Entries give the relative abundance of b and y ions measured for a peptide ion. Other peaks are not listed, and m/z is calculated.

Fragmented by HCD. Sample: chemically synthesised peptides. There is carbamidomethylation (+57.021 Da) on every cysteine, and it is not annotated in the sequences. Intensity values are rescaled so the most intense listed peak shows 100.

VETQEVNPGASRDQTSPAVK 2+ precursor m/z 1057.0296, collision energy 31
- 229.118,25 <b2>
- 246.181,25 <y2>
- 414.271,100 <y4>
- 458.225,12 <b4>
- 501.303,12 <y5>
- 587.267,38 <b5>
- 686.336,38 <b6>
- 800.378,25 <b7>
- 934.443,12 <b18++>
- 942.974,50 <y18++>
- 1313.681,75 <y13>
- 1427.724,25 <y14>

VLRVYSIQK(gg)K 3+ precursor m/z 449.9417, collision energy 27
- 147.113,11 <y1>
- 185.134,1 <b3++>
- 213.160,3 <b2>
- 234.668,1 <b4++>
- 259.158,3 <y3++>
- 315.700,6 <y4++>
- 316.200,5 <b5++>
- 359.216,4 <y5++>
- 359.716,14 <b6++>
- 369.261,8 <b3>
- 389.251,30 <y2>
- 416.258,2 <b7++>
- 468.329,10 <b4>
- 517.309,56 <y3>
- 568.333,31 <y8++>
- 601.356,5 <b9++>
- 624.875,60 <y9++>
- 630.393,19 <y4>
- 631.393,31 <b5>
- 717.425,19 <y5>
- 718.425,100 <b6>
- 831.509,16 <b7>
- 880.489,2 <y6>
- 959.567,6 <b8>

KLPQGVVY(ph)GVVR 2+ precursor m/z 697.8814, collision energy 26
- 175.119,3 <y1>
- 242.186,3 <b2>
- 467.298,1 <b4>
- 528.766,1 <y9++>
- 577.292,100 <y10++>
- 623.388,1 <b6>
- 633.834,11 <y11++>
- 673.307,2 <y5>
- 772.375,4 <y6>
- 871.444,1 <y7>
- 928.465,7 <y8>
- 1153.577,12 <y10>
- 1266.661,1 <y11>

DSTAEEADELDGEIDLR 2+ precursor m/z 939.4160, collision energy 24
- 175.119,34 <y1>
- 288.203,50 <y2>
- 304.114,10 <b3>
- 375.151,8 <b4>
- 403.230,55 <y3>
- 504.194,37 <b5>
- 516.314,30 <y4>
- 633.236,31 <b6>
- 645.357,7 <y5>
- 702.378,68 <y6>
- 704.273,28 <b7>
- 817.405,99 <y7>
- 819.300,19 <b8>
- 838.386,18 <y15++>
- 930.489,99 <y8>
- 948.343,34 <b9>
- 1059.532,53 <y9>
- 1061.427,18 <b10>
- 1174.559,97 <y10>
- 1245.596,100 <y11>
- 1374.638,73 <y12>
- 1503.681,47 <y13>
- 1574.718,17 <y14>

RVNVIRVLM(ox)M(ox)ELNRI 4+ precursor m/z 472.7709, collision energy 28
- 132.102,10 <y1>
- 258.169,3 <y4++>
- 288.203,5 <y2>
- 291.690,2 <b5++>
- 366.559,35 <b9+++>
- 369.740,8 <b6++>
- 370.220,9 <b3>
- 402.246,61 <y3>
- 415.570,7 <b10+++>
- 419.275,31 <b7++>
- 458.585,9 <b11+++>
- 469.288,11 <b4>
- 475.817,96 <b8++>
- 515.330,76 <y4>
- 549.334,100 <b9++>
- 622.852,24 <b10++>
- 644.373,25 <y5>
- 653.852,5 <y10++>
- 687.373,30 <b11++>
- 710.394,5 <y11++>
- 791.408,8 <y6>

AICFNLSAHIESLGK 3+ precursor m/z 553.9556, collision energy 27
- 147.113,3 <y1>
- 185.128,15 <b2>
- 204.134,6 <y2>
- 345.159,7 <b3>
- 392.222,3 <y7++>
- 404.250,4 <y4>
- 471.256,5 <y9++>
- 527.798,6 <y10++>
- 533.293,4 <y5>
- 584.820,17 <y11++>
- 646.377,4 <y6>
- 658.354,35 <y12++>
- 738.369,100 <y13++>
- 783.436,6 <y7>
- 854.473,5 <y8>
- 941.505,14 <y9>
- 1054.589,4 <y10>
- 1168.632,5 <y11>

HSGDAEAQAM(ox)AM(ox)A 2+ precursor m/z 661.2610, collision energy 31
- 225.098,21 <b2>
- 237.090,77 <y2>
- 308.127,47 <y3>
- 334.635,9 <b7++>
- 397.147,13 <b4>
- 398.665,14 <b8++>
- 434.183,98 <b9++>
- 455.163,20 <y4>
- 468.184,12 <b5>
- 507.701,100 <b10++>
- 526.200,20 <y5>
- 543.219,27 <b11++>
- 668.263,36 <b7>
- 796.322,70 <b8>
- 867.359,59 <b9>
- 1014.395,45 <b10>
- 1085.432,47 <b11>

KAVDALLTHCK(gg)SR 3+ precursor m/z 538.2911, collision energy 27
- 175.119,2 <y1>
- 200.139,6 <b2>
- 262.151,3 <y2>
- 299.208,4 <b3>
- 401.193,17 <y5++>
- 406.747,1 <b8++>
- 414.235,4 <b4>
- 451.717,11 <y6++>
- 475.277,5 <b9++>
- 485.272,4 <b5>
- 504.289,8 <y3>
- 508.259,7 <y7++>
- 555.292,2 <b10++>
- 564.801,6 <y8++>
- 598.356,9 <b6>
- 600.319,23 <y9++>
- 657.833,34 <y10++>
- 664.320,28 <y4>
- 676.361,2 <b11++>
- 707.367,69 <y11++>
- 711.440,5 <b7>
- 742.886,100 <y12++>
- 801.378,18 <y5>
- 812.488,7 <b8>
- 902.426,16 <y6>
- 1015.510,7 <y7>
- 1128.594,2 <y8>